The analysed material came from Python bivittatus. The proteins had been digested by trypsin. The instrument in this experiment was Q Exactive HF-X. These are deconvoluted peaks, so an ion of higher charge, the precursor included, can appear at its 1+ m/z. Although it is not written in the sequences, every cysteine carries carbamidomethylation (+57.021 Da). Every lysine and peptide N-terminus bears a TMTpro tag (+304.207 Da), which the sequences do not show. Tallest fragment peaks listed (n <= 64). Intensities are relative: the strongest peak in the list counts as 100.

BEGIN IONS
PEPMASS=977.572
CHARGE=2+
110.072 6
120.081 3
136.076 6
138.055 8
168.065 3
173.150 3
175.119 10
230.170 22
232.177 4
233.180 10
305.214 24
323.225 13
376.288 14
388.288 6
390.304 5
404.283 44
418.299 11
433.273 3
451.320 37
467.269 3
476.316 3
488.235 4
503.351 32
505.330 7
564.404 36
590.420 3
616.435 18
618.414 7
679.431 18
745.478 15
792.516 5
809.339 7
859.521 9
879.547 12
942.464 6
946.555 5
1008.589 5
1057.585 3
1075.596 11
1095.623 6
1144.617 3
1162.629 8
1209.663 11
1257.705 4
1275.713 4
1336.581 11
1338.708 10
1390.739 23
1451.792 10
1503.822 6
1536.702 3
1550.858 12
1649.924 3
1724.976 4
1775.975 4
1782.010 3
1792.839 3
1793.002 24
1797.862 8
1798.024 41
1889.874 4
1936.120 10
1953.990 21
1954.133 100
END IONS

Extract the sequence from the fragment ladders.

In neutral form, the 2+ precursor at m/z 977.572 has a mass of 1953.129 Da.

The y series goes from the C-terminus, and its starting value is water plus a proton (19.018):
y1 451.320: +432.302 = K(+304.21)
y2 564.404: +113.084 = L/I
y3 679.431: +115.027 = D
y4 792.516: +113.085 = L/I
y5 879.547: +87.031 = S
y6 1008.589: +129.042 = E
y7 1095.623: +87.034 = S
y8 1209.663: +114.040 = N
y9 1338.708: +129.045 = E
y10 1451.792: +113.084 = L/I
y11 1550.858: +99.066 = V
The whole peptide (MH+) lies 403.28 above the last y ion, matching V with the terminal +304.21

b series | from N-terminus | start H+ (1.007):
b1 404.283: +403.276 = V with the terminal +304.21
b2 503.351: +99.068 = V
b3 616.435: +113.084 = L/I
b4 745.478: +129.043 = E
b5 859.521: +114.043 = N
b6 946.555: +87.034 = S
b7 1075.596: +129.041 = E
b8 1162.629: +87.033 = S
b9 1275.713: +113.084 = L/I
b10 1390.739: +115.026 = D
b11 1503.822: +113.083 = L/I
How far from the last b ion to MH+ minus water? 432.30 = K(+304.21)

VVIENSESIDLK matches; calculated mass 1953.128 Da. Caveat: nothing in these steps tells L from I.

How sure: secure
Explained peaks: 451.320 is y1, 564.404 is y2, 679.431 is y3, 792.516 is y4, 879.547 is y5, 1008.589 is y6, 1095.623 is y7, 1209.663 is y8, 1338.708 is y9, 1451.792 is y10, 1550.858 is y11, 404.283 is b1, 503.351 is b2, 616.435 is b3, 745.478 is b4, 859.521 is b5, 946.555 is b6, 1075.596 is b7, 1162.629 is b8, 1275.713 is b9, 1390.739 is b10, 1503.822 is b11, 1057.585 is b7-H2O, 1144.617 is b8-H2O, 1257.705 is b9-H2O, 376.288 is a1, 1954.133 is precursor, 305.214 is tag ion